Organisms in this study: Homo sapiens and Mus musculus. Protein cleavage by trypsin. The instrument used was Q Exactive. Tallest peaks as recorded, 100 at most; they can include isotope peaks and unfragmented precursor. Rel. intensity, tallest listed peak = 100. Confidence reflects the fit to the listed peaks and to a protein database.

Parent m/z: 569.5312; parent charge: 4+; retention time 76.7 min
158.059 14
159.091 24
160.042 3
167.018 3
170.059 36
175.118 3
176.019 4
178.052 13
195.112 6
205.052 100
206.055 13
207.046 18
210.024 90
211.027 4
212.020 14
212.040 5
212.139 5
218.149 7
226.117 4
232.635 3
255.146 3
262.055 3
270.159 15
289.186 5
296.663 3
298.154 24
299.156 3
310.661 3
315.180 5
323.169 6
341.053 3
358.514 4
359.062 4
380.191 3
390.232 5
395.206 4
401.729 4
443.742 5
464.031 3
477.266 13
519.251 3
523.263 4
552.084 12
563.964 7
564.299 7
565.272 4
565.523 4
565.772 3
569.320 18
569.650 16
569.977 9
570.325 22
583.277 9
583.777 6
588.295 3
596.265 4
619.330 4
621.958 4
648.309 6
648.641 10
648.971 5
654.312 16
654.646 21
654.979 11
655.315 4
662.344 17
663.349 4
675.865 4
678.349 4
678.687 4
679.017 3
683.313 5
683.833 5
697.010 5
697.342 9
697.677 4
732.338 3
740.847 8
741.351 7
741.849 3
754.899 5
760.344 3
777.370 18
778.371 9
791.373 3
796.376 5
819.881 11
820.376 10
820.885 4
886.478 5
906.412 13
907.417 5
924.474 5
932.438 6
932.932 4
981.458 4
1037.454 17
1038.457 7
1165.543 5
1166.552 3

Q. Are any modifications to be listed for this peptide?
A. Yes. On the peptide: deamidation on N14.

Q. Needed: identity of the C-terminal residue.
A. K = lysine.

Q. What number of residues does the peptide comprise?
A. Peptide length = 21 residues.

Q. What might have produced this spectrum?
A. WKPPQGTDSIKMEN(+0.98)GQSTAAK
P(correct): 99%

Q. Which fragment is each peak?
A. 159.091 W immonium, 218.149 y(2), 255.146 b(4)^2+, 289.186 y(3), 298.154 b(2)-NH3, 299.156 b(2)-NH3 isotope, 310.661 b(5)-NH3^2+, 315.180 b(2), 323.169 internal PPQ, 380.191 internal PPQG, 390.232 y(4), 395.206 b(3)-NH3, 477.266 y(5), 565.272 p-NH3^4+, 565.523 p-NH3^4+ isotope, 565.772 p-NH3^4+ 2nd isotope, 583.277 y(11)^2+, 583.777 y(11)^2+ isotope, 588.295 y(6)-NH3, 596.265 internal PPQGTD, 619.330 b(5)-H2O, 621.958 y(18)^3+, 654.312 y(19)^3+, 654.646 y(19)^3+ isotope, 654.979 y(19)^3+ 2nd isotope, 655.315 y(19)^3+ 3rd isotope, 662.344 y(7), 663.349 y(7) isotope, 697.010 y(20)^3+, 697.342 y(20)^3+ isotope, 697.677 y(20)^3+ 2nd isotope, 732.338 y(14)-NH3^2+, 740.847 y(14)^2+, 741.351 y(14)^2+ isotope, 741.849 y(14)^2+ 2nd isotope, 760.344 y(8)-NH3, 777.370 y(8), 778.371 y(8) isotope, 791.373 y(15)^2+, 819.881 y(16)^2+, 820.376 y(16)^2+ isotope, 820.885 y(16)^2+ 2nd isotope, 906.412 y(9), 907.417 y(9) isotope, 932.438 y(18)^2+, 932.932 y(18)^2+ isotope, 1037.454 y(10), 1038.457 y(10) isotope, 1165.543 y(11), 1166.552 y(11) isotope

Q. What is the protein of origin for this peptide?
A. Poly(U)-binding-splicing factor PUF60 (PUF60, Q9UHX1, Homo sapiens), residues 33 to 53.

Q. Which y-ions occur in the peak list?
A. y2, y3, y4, y5, y7, y8, y9, y10, y11, y14, y15, y16, y18, y19 and y20.